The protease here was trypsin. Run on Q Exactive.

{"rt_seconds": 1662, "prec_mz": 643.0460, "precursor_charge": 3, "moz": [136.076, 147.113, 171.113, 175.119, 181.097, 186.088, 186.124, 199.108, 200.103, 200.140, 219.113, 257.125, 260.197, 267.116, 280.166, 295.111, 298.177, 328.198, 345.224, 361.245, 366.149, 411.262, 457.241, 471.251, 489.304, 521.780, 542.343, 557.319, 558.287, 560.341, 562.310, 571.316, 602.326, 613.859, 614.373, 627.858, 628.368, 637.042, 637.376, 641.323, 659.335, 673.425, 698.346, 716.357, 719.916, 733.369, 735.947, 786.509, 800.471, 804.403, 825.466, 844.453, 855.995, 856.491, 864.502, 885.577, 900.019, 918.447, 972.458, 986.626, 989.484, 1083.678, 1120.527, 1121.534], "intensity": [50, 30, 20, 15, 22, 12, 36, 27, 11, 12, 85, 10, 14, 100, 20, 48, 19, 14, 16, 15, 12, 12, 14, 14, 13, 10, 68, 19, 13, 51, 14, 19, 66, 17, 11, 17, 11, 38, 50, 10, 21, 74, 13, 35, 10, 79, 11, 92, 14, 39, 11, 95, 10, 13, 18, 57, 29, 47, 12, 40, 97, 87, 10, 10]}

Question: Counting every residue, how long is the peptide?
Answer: 18 residues.

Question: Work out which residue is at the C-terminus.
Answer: Lysine, written K.

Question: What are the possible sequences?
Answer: KAQETTGKPTVILAQTIK (very strong, 99%)

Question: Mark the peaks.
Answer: 147.113 = y(1), 260.197 = y(2), 361.245 = y(3), 489.304 = y(4), 560.341 = y(5), 673.425 = y(6), 786.509 = y(7), 885.577 = y(8), 986.626 = y(9), 1083.678 = y(10), 542.343 = y(10)^2, 735.947 = y(14)^2, 800.471 = y(15)^2, 864.502 = y(16)^2, 900.019 = y(17)^2, 200.140 = b(2), 328.198 = b(3), 457.241 = b(4), 558.287 = b(5), 659.335 = b(6), 716.357 = b(7), 844.453 = b(8), 471.251 = b(9)^2, 521.780 = b(10)^2, 571.316 = b(11)^2, 627.858 = b(12)^2, 719.916 = b(14)^2, 641.323 = b(6)-18, 698.346 = b(7)-18, 562.310 = b(11)-18^2, 825.466 = b(16)-18^2, 637.042 = prec-18^3, 637.376 = prec-17^3, 171.113 = internal PT-28, 181.097 = internal PT-18, 186.124 = internal GK, 199.108 = internal PT, 200.103 = internal AQ, 280.166 = internal PTV-18, 298.177 = internal PTV, 411.262 = internal PTVI, 628.368 = b(12)^2 13C
Another precursor seems to contribute: YMANAMGAEGIR/2 at m/z 642.30, with 175.119 = y(1), 295.111 = b(2), 345.224 = y(3), 366.149 = b(3), 602.326 = y(6), 733.369 = y(7), 804.403 = y(8), 918.447 = y(9), 989.484 = y(10), 1120.527 = y(11)